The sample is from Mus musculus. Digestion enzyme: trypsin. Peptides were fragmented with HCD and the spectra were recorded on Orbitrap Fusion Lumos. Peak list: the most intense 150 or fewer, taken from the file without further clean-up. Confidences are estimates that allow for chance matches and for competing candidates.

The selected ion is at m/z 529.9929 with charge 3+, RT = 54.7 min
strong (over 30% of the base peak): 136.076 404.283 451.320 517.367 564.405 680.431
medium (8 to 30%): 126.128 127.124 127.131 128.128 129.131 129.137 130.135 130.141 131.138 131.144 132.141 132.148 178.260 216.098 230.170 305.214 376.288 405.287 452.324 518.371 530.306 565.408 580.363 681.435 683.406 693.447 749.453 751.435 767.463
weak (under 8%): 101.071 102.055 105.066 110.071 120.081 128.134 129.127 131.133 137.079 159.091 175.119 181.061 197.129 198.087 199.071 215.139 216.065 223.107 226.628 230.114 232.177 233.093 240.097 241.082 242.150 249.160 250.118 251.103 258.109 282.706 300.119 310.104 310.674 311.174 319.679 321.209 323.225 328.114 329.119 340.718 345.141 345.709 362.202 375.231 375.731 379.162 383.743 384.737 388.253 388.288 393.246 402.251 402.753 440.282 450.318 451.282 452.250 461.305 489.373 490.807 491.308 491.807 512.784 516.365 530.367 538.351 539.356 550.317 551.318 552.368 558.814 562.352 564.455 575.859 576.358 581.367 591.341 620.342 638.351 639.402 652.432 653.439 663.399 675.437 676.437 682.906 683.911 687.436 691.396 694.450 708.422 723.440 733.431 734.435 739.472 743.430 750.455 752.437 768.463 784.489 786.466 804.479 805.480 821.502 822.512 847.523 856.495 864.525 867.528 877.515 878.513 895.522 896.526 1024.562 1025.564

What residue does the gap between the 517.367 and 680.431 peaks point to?
A gap of 163.064 fits tyrosine (Y), residue mass 163.063.

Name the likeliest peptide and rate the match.
[TMTpro]-VIYSQELK[TMTpro]
Estimated confidence: firm, 99%

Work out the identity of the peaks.
y1 451.32; y2 564.41; y2++ 282.71; y3 693.45; y4 821.50; b1 404.28; b2 517.37; b3 680.43; b4 767.46; b5 895.52; b6 1024.56; y3-H2O 675.44; y4-NH3 804.48; y4-H2O++ 402.25; b4-H2O 749.45; b5-H2O 877.52; a1 376.29; a2 489.37; a3 652.43; a4 739.47; a5 867.53; internal-SQ-H2O 198.09; internal-SQ 216.10; internal-YS-CO 223.11; internal-QE-CO 230.11; internal-YS-H2O 233.09; internal-QE-H2O 240.10; internal-YS 251.10; internal-QE 258.11; internal-SQE 345.14; internal-YSQ 379.16; imm(Q) 101.07; imm(E) 102.06; imm(Y) 136.08; tag ion 305.21; tag reporter 126.13; tag reporter 127.12; tag reporter 127.13; tag reporter 128.13; tag reporter 128.13; tag reporter 129.13; tag reporter 129.13; tag reporter 129.14; tag reporter 130.14; tag reporter 130.14; tag reporter 131.13; tag reporter 131.14; tag reporter 131.14; tag reporter 132.14; tag reporter 132.15; imm(Y) isotope 137.08; y4-H2O++ isotope 402.75; b1 isotope 405.29; y1 isotope 452.32; b2 isotope 518.37; y2 isotope 565.41; a3 isotope 653.44; y3-H2O isotope 676.44; b3 isotope 681.44; y3 isotope 694.45; b4-H2O isotope 750.46; b4 isotope 768.46; y4-NH3 isotope 805.48; y4 isotope 822.51; b5-H2O isotope 878.51; b5 isotope 896.53; b6 isotope 1025.56

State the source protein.
F-box only protein 40 (Fbxo40, P62932), residues 536 to 543.

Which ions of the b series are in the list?
b1, b2, b3, b4, b5 and b6.

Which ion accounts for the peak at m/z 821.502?
You are looking at y4 at m/z 821.502, which corresponds to the last 4 residues (QELK), charge 1+.